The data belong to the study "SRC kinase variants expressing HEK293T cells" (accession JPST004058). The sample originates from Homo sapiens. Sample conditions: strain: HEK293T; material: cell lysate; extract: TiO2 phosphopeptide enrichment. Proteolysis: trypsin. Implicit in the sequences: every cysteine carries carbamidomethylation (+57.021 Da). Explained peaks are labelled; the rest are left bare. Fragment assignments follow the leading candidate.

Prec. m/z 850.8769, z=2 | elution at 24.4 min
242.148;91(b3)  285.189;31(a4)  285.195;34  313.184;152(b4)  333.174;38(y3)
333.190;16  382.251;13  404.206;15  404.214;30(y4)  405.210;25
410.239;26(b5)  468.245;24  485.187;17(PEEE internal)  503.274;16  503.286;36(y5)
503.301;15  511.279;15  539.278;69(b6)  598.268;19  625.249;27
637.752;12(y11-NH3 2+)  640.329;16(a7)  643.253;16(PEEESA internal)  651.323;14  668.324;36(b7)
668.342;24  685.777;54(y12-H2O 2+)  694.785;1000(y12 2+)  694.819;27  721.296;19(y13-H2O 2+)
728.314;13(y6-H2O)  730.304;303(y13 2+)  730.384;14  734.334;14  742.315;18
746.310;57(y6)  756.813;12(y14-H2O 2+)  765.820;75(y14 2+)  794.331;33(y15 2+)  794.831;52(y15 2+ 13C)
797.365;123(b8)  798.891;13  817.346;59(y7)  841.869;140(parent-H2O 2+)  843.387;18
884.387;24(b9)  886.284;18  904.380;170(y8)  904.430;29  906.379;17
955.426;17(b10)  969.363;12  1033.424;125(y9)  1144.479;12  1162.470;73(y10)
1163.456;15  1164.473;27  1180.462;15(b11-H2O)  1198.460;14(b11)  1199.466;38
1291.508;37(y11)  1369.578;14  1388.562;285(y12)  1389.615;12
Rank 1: LGAAPEEESAY(+79.97)VAGEK
Match probability: 99%
Molecular formula: C70H110N17O30P; Monoisotopic mass: 1699.7342 Da; Mass error: +3.0 ppm; Bonds covered: 13 of 15; Protein's organism: Homo sapiens